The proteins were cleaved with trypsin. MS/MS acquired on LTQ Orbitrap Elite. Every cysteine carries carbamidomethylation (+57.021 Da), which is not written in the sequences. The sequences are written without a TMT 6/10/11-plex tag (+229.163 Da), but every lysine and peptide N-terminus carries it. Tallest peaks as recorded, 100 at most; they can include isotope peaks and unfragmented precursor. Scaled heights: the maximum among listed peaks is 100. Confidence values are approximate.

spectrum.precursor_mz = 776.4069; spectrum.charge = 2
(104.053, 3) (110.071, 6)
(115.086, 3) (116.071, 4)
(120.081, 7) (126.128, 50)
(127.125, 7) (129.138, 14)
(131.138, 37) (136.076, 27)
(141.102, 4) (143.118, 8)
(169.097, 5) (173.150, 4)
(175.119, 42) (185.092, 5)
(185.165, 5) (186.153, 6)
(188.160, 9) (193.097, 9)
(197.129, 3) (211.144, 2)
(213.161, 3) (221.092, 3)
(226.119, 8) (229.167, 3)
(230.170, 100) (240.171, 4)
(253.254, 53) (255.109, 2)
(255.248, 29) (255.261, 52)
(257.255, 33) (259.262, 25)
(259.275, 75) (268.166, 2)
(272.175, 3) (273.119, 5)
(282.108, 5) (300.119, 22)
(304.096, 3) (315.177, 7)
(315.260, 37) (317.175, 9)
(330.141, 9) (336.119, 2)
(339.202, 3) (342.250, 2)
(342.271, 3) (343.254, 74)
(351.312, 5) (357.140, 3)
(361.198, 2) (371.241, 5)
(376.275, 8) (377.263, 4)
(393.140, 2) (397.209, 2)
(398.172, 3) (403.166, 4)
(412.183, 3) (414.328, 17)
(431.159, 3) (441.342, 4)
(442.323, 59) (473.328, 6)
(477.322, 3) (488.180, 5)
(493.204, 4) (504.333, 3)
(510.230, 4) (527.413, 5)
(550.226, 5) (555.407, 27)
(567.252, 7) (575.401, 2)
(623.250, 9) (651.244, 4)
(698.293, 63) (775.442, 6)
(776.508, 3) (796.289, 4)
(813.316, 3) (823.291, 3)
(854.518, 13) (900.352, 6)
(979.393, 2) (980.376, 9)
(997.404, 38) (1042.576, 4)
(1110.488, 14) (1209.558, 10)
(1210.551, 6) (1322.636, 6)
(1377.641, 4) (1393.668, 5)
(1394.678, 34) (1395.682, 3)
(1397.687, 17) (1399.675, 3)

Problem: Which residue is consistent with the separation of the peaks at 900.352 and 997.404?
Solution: For a gap of 97.052, the match is proline (P), with residue mass 97.053.

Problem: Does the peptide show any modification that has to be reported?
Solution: No, nothing to report.

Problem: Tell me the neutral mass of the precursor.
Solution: 1550.799 Da, calculated as (m/z − 1.00728) × 2.

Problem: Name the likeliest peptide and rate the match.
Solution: LVIPSDMGYGDR
ID confidence: 0.99

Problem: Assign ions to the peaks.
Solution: {"230.170": "intact tag", "343.254": "b1", "698.293": "y6", "442.323": "b2", "126.128": "reporter", "175.119": "y1", "997.404": "y9", "131.138": "reporter", "315.260": "a1", "555.407": "b3", "136.076": "Y immonium", "300.119": "internal PSD", "414.328": "a2", "1110.488": "y10", "129.138": "reporter", "854.518": "b6", "1209.558": "y11", "193.097": "internal GY-CO", "330.141": "y3-NH3", "980.376": "y9-NH3", "127.125": "reporter", "567.252": "y5", "900.352": "y8", "273.119": "y2-NH3", "282.108": "internal PSD-H2O", "185.092": "internal PS", "550.226": "y5-NH3", "527.413": "a3", "185.165": "internal VI-CO", "488.180": "internal PSDMG", "651.244": "internal PSDMGY", "510.230": "y4", "493.204": "y4-NH3", "1042.576": "b8", "796.289": "y7-NH3", "213.161": "internal VI", "304.096": "internal DMG", "431.159": "internal PSDM", "104.053": "M immonium", "813.316": "y7", "221.092": "internal GY", "979.393": "y9-H2O", "211.144": "internal IP", "393.140": "internal GYGD", "336.119": "internal YGD"}

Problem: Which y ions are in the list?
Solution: y1, y4, y5, y6, y7, y8, y9, y10 and y11.

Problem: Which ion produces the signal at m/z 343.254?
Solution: That's b1 at m/z 343.254, in other words the first residue (L), charge 1+.

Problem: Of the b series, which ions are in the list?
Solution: b1, b2, b3, b6 and b8.

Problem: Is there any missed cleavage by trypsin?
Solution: There are none.